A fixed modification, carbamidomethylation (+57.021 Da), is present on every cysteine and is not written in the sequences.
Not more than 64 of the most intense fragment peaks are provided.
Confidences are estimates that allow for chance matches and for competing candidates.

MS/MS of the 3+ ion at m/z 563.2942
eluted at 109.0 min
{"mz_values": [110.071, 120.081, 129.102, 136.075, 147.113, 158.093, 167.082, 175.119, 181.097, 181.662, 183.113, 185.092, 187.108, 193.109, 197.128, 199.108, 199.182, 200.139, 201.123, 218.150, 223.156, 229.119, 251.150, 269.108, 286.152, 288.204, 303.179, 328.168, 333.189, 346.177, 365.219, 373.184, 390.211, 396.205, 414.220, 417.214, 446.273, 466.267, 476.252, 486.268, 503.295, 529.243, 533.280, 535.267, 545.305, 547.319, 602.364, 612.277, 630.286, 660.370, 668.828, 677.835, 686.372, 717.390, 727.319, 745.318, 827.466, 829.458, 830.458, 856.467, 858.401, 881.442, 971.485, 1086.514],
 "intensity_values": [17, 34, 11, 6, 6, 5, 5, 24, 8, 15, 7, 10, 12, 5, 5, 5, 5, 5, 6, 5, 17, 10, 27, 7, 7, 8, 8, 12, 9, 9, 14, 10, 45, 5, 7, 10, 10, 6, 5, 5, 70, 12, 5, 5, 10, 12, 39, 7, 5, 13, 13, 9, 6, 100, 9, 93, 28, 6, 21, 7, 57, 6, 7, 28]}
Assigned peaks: 175.119 is y1, 303.179 is y2, 390.211 is y3, 503.295 is y4, 602.364 is y5, 717.390 is y6, 251.150 is b2, 529.243 is b4, 630.286 is b5, 745.318 is b6, 858.401 is b7, 971.485 is b8, 1086.514 is b9, 158.093 is y1-NH3, 286.152 is y2-NH3, 373.184 is y3-NH3, 486.268 is y4-NH3, 396.205 is b3-H2O, 612.277 is b5-H2O, 223.156 is a2, 183.113 is LS-H2O internal, 201.123 is LS internal, 229.119 is DL internal, 110.071 is Imm-H, 136.075 is Imm-Y
Ranked matches:
- HLYDTDLLDVLSQR: 99%
Formula: C74H118N20O25 | Taxon: Mycobacterium tuberculosis | Observed mass: 1686.861 Da

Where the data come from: Sample source (organism): Mycobacterium tuberculosis H37Rv. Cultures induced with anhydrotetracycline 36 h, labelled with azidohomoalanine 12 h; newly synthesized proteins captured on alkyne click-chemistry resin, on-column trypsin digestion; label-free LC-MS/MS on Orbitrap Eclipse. The peptides result from digestion with trypsin. The peptides were measured on Orbitrap Eclipse.